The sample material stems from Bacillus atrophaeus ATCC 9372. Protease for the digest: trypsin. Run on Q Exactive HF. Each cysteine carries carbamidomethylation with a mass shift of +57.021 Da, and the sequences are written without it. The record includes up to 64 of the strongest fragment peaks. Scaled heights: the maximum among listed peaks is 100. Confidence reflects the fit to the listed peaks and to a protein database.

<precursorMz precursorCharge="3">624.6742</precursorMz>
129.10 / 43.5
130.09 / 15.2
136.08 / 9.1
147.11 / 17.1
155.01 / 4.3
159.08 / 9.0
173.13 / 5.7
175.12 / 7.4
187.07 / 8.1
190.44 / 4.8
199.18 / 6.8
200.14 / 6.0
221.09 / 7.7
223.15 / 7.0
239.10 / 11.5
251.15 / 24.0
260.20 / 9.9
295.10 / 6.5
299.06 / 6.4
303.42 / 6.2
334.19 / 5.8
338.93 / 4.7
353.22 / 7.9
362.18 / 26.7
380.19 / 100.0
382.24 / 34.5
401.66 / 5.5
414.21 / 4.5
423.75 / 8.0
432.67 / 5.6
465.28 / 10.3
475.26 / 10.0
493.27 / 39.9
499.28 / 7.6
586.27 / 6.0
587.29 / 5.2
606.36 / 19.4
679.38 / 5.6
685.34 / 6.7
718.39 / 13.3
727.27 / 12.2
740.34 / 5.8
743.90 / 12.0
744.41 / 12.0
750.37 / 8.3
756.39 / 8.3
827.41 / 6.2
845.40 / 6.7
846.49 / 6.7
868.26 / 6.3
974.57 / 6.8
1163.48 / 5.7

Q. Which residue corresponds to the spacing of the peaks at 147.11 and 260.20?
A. Between the peaks lies a gap of 113.09, matching leucine or isoleucine (L/I), for which the residue mass is 113.08.

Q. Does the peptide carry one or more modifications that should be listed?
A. None.

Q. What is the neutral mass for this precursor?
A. (m/z − 1.00728) × 3 = 1871.001 Da.

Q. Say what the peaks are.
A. 129.10 (y1-H2O), 147.11 (y1), 130.09 (y1-NH3), 718.39 (y6), 744.41 (y14(2+) iso1), 743.90 (y14(2+)), 260.20 (y2), 159.08 (a2), 750.37 (b15(2+)), 756.39 (b8), 187.07 (b2), 423.75 (y7(2+)), 846.49 (y7), 685.34 (b7), 827.41 (b9), 586.27 (b6), 679.38 (y13(2+)), 414.21 (b9(2+))

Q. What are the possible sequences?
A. DAAKEAVAAAQKETDIIK, 99%

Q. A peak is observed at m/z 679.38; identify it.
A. m/z 679.38 is y13(2+): the last 13 residues (AVAAAQKETDIIK), charge 2+.